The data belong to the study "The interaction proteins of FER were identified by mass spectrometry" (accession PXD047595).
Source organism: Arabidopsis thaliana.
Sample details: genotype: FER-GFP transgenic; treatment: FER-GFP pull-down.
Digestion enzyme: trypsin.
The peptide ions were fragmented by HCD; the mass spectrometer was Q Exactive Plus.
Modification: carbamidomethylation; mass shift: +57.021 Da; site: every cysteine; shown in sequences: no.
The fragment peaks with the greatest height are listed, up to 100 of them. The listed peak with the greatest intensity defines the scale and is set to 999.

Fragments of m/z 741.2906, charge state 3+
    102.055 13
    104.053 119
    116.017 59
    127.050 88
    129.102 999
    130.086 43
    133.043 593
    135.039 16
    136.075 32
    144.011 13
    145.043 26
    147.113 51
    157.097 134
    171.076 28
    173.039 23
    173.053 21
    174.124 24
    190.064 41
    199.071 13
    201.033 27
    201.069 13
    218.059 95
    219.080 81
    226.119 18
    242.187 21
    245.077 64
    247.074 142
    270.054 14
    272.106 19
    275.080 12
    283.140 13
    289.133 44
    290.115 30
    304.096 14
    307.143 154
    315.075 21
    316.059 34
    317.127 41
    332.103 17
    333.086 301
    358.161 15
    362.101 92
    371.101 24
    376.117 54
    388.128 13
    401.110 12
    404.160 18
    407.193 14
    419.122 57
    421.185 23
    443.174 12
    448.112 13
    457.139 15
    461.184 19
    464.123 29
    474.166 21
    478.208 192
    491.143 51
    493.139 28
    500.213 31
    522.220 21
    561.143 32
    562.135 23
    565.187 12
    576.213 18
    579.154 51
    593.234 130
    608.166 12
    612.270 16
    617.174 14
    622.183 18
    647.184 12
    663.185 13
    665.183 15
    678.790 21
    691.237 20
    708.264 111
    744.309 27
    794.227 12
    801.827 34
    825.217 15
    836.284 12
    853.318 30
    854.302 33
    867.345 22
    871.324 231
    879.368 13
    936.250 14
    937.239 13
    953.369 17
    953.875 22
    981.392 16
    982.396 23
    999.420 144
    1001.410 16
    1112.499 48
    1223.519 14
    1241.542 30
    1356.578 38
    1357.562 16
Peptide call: GVCGDMDMDEIKYDDGNCK (almost certain)
Chemical formula: C87H136N24O36S4
Error: +3.0 ppm
Explained intensity: 84%
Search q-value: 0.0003
Neutral mass: 2220.850 Da
Order taken from the database: G1-V2, G4-D5
Peak identities: a2 129.102, imm C(cam) 133.043, int CGD 333.086, y7 871.324, y4 478.208, y2 307.143, y8 999.420, int DM 247.074, b2 157.097, y5 593.234, imm M 104.053, y6 708.264, int CG 218.059, int DMD 362.101, int DM-CO 219.080, int DE 245.077, int GDMD 419.122, int MDE 376.117, y1 147.113, int DMDE 491.143, y9 1112.499, a3 289.133, y1-NH3 130.086, b3 317.127, int CG-CO 190.064, y11 1356.578, y13²⁺ 801.827, y7-NH3 854.302, imm Y 136.075, y8²⁺ 500.213, y2-NH3 290.115, y7-H2O 853.318, y10 1241.542, int CGDM 464.123, int DMDM 493.139, y12²⁺ 744.309, y3 421.185, y8-NH3 982.396, y16²⁺ M+1 953.875, y14²⁺ 867.345, int KYDD 522.220, int IK 242.187, int GD 173.053, y11²⁺ 678.790, y6-NH3 691.237, y4-NH3 461.184, y3-NH3 404.160, y5-NH3 576.213, int GNC 332.103, y16²⁺ 953.369, y10-H2O²⁺ 612.270, int DEI 358.161, int GDM 304.096, int KYD 407.193, imm E 102.055, int NC 275.080